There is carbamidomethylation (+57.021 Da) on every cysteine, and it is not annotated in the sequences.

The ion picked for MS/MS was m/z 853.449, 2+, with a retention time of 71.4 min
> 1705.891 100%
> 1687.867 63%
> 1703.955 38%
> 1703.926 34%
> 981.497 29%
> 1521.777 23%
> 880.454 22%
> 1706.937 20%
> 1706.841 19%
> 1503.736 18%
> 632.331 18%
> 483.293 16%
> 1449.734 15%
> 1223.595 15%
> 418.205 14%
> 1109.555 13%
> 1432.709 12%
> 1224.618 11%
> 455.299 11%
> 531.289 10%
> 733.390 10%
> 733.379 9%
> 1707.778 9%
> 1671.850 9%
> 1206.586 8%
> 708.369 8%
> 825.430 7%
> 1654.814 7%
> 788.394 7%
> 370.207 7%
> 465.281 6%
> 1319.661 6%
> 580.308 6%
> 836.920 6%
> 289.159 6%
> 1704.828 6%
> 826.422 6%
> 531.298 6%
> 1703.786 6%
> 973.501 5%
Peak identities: 289.16: y2 +NR, 418.21: y3 +E, 531.29: y4 +L, 632.33: y5 +T, 733.38: y6 +T, 880.45: y7 +F, 981.50: y8 +T, 1109.56: y9 +Q, 1223.60: y10 +N, 1521.78: y13 +ANL, 370.21: b4, 483.29: b5 +L, 973.50: b9, 1206.59: y10-NH3, 1319.66: y11-NH3, 1432.71: y12-H2O, 1503.74: y13-H2O, 465.28: b5-H2O, 580.31: b6-NH3, 708.37: b7-NH3, 455.30: a5, 1705.89: p
ID: ALANLNQTFTTLENR (secure)
Modified residues: none | Chemical formula: C73H120N22O25 | Theoretical neutral mass: 1704.8795 Da | Cleavages seen: 11 of 14 | Protein: Internal (Core) protein (A0A6M4B765) | Precursor neutral mass: 1704.883 Da | Stretches of unproven order: A1-L2, A3-N4, N14-R15

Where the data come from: Digestion was done with trypsin. Note that the instrument was timsTOF HT.